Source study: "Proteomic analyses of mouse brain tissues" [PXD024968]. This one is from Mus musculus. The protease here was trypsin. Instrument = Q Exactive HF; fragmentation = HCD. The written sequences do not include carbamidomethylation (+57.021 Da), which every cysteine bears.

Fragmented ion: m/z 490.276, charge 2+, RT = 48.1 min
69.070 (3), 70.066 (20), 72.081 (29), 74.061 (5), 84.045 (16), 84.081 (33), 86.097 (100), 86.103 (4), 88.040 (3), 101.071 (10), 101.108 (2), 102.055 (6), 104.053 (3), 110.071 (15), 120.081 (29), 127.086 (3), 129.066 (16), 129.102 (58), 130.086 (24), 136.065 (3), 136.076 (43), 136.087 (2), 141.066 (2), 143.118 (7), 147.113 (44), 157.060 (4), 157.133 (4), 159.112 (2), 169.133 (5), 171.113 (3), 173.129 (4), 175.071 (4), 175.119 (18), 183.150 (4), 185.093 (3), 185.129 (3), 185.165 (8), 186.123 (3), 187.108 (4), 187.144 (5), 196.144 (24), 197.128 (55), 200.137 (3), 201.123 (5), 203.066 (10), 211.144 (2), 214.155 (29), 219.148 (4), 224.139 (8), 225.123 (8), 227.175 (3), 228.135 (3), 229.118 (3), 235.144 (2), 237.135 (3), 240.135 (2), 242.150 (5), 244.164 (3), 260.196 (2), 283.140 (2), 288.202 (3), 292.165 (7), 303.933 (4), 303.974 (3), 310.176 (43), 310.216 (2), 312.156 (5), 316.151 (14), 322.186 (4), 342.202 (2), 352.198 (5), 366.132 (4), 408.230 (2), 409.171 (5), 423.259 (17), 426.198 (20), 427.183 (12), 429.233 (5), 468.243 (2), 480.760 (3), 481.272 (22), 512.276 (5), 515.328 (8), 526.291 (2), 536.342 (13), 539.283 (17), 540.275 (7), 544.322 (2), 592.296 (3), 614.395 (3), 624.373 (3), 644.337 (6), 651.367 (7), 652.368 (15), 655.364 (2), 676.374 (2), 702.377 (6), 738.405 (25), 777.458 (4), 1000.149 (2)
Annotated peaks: y1 +K (147.113) | y2 +Y (310.176) | y3 +L (423.259) | y4 +I (536.342) | y5 +D (651.367) | y6 +S (738.405) | b2 +QI (242.150) | y1-H2O (129.102) | y1-NH3 (130.086) | y2-H2O (292.165) | b2-H2O (224.139) | b2-NH3 (225.123) | b3-NH3 (312.156) | b4-H2O (426.198) | b4-NH3 (427.183) | b5-H2O (539.283) | b6-H2O (652.368) | a1 (101.071) | a2 (214.155) | prec-H2O^2 (481.272) | internal IS-CO (173.129) | internal SD-CO (175.071) | internal IS (201.123) | internal SD (203.066) | internal IL (227.175) | internal DI (229.118) | internal ISD (316.151) | internal DIL (342.202) | internal ISDI (429.233) | imm. Q-NH3 (84.045) | imm. K-NH3 (84.081) | imm. L/I (86.097) | imm. D (88.040) | imm. K (101.108) | imm. Y (136.076)
Interpretation: QISDILYK
Certainty: high, 99%
Modified residues: none
Elemental formula: C45H74N10O14
Share of listed intensity explained: 61%
Bond coverage: 6 of 7
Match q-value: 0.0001
From protein: Nebulin (Neb, A0A571BF58)
Residues: 6229-6236
Protein's organism: Mus musculus